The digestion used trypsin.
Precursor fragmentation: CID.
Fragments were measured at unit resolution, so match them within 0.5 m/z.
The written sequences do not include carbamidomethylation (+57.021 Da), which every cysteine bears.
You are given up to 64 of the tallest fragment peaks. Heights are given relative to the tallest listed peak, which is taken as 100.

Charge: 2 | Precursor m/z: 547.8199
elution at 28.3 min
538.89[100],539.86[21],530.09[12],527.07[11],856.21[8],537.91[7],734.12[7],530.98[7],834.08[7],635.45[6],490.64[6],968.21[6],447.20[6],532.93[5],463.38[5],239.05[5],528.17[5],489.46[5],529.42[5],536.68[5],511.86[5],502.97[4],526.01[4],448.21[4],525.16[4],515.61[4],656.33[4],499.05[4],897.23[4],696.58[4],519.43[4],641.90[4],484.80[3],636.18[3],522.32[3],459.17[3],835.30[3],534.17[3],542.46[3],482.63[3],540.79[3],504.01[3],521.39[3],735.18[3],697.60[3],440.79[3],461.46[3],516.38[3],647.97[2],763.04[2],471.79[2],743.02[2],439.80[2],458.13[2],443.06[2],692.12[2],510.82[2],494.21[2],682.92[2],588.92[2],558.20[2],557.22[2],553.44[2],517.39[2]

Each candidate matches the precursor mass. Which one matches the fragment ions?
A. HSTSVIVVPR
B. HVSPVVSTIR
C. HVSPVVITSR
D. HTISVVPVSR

Candidate D: HTISVVPVSR. Matches among the b and y ions: 2 for A, 0 for B, 0 for C and 8 for D.

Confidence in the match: 95%
Labelled peaks:
- prec-H2O^2+, 538.89
- y8, 856.21
- b5, 537.91
- b7, 734.12
- b7 iso1, 735.18
- y4, 458.13
- y5, 557.22